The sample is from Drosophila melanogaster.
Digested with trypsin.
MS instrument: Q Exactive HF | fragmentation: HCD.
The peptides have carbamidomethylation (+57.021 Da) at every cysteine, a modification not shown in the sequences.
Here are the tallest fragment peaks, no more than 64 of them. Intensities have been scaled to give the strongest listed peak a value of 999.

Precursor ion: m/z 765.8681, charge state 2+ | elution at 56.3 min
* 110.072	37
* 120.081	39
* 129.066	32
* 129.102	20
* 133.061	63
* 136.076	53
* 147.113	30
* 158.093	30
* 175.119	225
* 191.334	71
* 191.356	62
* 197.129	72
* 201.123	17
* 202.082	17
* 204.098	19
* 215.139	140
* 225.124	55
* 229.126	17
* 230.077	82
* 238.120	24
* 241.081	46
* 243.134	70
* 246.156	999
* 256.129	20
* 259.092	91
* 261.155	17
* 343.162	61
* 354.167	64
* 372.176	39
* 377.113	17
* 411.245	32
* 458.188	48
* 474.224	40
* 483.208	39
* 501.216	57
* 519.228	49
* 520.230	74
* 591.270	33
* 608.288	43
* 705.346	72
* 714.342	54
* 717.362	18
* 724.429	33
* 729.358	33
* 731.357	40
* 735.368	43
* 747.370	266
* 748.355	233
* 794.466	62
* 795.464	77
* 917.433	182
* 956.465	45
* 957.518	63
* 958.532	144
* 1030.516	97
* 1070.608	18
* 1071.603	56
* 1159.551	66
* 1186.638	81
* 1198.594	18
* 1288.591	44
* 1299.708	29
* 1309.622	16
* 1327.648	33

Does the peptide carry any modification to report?
No reportable modification.

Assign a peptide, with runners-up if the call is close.
ELEELGERLEEAGG 99%

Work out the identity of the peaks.
917.43 = y9; 215.14 = a2; 1030.52 = y10; 243.13 = b2; 1159.55 = y11; 354.17 = b3-H2O; 133.06 = y2; 501.22 = b4; 225.12 = b2-H2O; 714.34 = y7-NH3; 956.47 = b8; 1288.59 = y12; 731.36 = y7; 372.18 = b3; 483.21 = b4-H2O; 1327.65 = b11; 204.10 = y3; 1198.59 = b10; 1309.62 = b11-H2O